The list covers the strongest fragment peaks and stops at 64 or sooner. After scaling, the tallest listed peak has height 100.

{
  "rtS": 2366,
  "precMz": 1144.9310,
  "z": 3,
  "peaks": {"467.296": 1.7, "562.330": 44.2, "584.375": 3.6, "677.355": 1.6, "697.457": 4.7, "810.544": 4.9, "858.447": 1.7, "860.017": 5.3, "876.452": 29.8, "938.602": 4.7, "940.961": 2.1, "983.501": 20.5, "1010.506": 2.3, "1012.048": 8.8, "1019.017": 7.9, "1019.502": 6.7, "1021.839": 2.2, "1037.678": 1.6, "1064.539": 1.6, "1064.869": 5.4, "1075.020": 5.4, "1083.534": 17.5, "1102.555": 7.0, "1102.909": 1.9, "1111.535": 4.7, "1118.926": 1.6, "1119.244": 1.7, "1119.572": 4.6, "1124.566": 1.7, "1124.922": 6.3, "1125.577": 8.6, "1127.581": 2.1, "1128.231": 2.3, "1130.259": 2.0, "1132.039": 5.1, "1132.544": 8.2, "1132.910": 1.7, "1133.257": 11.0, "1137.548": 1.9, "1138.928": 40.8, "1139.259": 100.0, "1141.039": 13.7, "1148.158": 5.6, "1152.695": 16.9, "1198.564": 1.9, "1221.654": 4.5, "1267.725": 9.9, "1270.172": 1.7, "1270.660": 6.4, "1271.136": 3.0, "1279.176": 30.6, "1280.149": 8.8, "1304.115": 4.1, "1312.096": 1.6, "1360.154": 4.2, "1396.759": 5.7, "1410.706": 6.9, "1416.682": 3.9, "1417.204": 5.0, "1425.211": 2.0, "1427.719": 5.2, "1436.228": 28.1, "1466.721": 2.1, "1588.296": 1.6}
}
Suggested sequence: KLKDVLLQVDDERRNAEQYKDQADKASTR - confident
Monoisotopic mass: 3431.7757 Da | Intensity explained: 80% | From protein: Myosin-9 (MYH9, P35579) | Protein positions: 1843-1871
Identified fragments:
| m/z | ion |
|---|---|
| 562.330 | y5 |
| 677.355 | y6 |
| 876.452 | y8 |
| 1119.572 | y10 |
| 1410.706 | y12 |
| 940.961 | y16(2+) |
| 1019.017 | y17(2+) |
| 1083.534 | y18(2+) |
| 1141.039 | y19(2+) |
| 1198.564 | y20(2+) |
| 1425.211 | y24(2+) |
| 1021.839 | y26(3+) |
| 1064.539 | y27(3+) |
| 584.375 | b5 |
| 697.457 | b6 |
| 810.544 | b7 |
| 938.602 | b8 |
| 1037.678 | b9 |
| 1152.695 | b10 |
| 1267.725 | b11 |
| 1396.759 | b12 |
| 1012.048 | b17(2+) |
| 1221.654 | b20(2+) |
| 1279.176 | b21(2+) |
| 1436.228 | b24(2+) |
| 858.447 | y8-H2O |
| 1102.555 | y10-NH3 |
| 1010.506 | y17-NH3(2+) |
| 1075.020 | y18-NH3(2+) |
| 1132.039 | y19-H2O(2+) |
| 1132.544 | y19-NH3(2+) |
| 1360.154 | y23-NH3(2+) |
| 1416.682 | y24-NH3(2+) |
| 467.296 | b4-H2O |
| 1270.172 | b21-H2O(2+) |
| 1270.660 | b21-NH3(2+) |
| 1427.719 | b24-NH3(2+) |
| 1138.928 | p-H2O(3+) |
| 1139.259 | p-NH3(3+) |
| 1064.869 | y27(3+) 13C |

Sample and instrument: The sample was prepared from Homo sapiens. Sample details: clinical group: rheumatoid arthritis; material: CD14+ monocytes; method: LC-MS/MS Q Exactive. The sample was digested using trypsin. Fragmentation by HCD.